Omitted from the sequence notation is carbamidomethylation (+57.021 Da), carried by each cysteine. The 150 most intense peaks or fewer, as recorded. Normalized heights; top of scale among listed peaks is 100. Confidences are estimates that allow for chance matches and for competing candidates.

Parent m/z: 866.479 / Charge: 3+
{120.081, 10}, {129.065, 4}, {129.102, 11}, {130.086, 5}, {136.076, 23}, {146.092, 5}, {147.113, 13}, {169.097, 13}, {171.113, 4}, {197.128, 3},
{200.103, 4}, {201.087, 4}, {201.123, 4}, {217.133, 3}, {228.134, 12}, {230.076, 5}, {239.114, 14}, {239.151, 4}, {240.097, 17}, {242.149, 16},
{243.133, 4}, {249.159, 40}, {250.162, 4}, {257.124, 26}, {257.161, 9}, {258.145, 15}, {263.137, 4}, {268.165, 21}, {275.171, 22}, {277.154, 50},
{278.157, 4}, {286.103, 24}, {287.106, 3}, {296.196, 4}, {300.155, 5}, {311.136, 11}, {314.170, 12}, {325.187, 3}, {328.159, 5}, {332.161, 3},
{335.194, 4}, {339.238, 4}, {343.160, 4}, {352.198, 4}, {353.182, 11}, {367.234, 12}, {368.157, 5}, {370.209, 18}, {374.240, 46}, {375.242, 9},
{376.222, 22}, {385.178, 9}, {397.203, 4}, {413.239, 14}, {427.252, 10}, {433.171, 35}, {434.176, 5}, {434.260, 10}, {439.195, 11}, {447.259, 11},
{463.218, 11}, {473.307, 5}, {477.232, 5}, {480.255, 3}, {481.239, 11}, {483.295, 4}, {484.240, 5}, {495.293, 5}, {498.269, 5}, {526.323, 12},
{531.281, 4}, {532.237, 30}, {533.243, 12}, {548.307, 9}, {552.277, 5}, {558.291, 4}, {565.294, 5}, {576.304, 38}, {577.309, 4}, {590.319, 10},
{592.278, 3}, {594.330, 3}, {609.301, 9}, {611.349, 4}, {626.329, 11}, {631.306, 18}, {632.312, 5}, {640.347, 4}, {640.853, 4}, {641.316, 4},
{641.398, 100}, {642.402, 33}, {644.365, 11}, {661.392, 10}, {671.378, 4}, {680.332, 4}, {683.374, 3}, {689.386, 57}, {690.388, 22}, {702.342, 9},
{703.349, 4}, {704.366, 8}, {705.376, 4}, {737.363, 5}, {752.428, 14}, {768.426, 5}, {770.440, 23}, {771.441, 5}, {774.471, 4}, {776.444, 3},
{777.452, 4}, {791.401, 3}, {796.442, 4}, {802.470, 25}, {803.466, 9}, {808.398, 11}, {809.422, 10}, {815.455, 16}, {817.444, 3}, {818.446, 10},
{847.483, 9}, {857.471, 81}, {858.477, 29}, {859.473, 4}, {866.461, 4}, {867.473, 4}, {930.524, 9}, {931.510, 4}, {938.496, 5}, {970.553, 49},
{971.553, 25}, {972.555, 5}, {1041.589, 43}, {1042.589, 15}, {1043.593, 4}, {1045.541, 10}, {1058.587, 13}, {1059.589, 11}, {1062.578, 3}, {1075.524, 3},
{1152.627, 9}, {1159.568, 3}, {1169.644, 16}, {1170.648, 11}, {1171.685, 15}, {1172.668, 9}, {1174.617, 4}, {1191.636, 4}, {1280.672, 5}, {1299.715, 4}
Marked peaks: y1-H2O 129.102; y1-NH3 130.086; immonium Y 136.076; y1 147.113; int(PA) 169.097; int(VA) 171.113; int(QA) 200.103; int(AE) 201.087; int(LS) 201.123; int(VQ) 228.134; int(IQ) 242.149; int(EL) 243.133; a2 249.159; a2 isotope 250.162; int(QQ) 257.124; y2-H2O 257.161; y2-NH3 258.145; int(YV) 263.137; int(PAV) 268.165; y2 275.171; b2 277.154; b2 isotope 278.157; int(VAE) 300.155; int(AEL) 314.170; int(QQA) 328.159; int(PAVV) 367.234; int(IQQ) 370.209; y3 374.240; y3 isotope 375.242; b3 376.222; int(VAEL) 413.239; int(AELI) 427.252; b4 447.259; int(YVAE) 463.218; y4 473.307; int(LIQQ) 483.295; int(PAVVQ) 495.293; a5 548.307; b5-H2O 558.291; b5 576.304; b5 isotope 577.309; y12-H2O 2+ 640.347; y12-H2O 2+ isotope 640.853; y6 641.398; y6 isotope 642.402; a6 661.392; b6-H2O 671.378; b6 689.386; b6 isotope 690.388; y7-H2O 752.428; y7 770.440; y7 isotope 771.441; a7 774.471; b7 802.470; b7 isotope 803.466; y8 857.471; y8 isotope 858.477; b8 930.524; y9 970.553; y9 isotope 971.553; y9 2nd isotope 972.555; y10 1041.589; y10 isotope 1042.589; y10 2nd isotope 1043.593; b9 1058.587; b9 isotope 1059.589; y11-NH3 1152.627; y11 1169.644; y11 isotope 1170.648; y12-NH3 1280.672
ID: IYVAELIQQLQ[Deamidated]QQALSEPAVVQK
Confidence: weak
Competing matches: IYVAELIQQLQQ[Deamidated]QALSEPAVVQK (very weak); IYVAELIQQLQQQALSEPAVVQK selected as M+1 (very weak)
Protein: Large ribosomal subunit protein bL28m (MRPL28, Q13084) | Residues: 229-251 | Measured neutral mass: 2596.415 Da

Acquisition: Organism of origin: Homo sapiens. Enzymatic digestion was performed using trypsin. MS/MS fragmentation: HCD.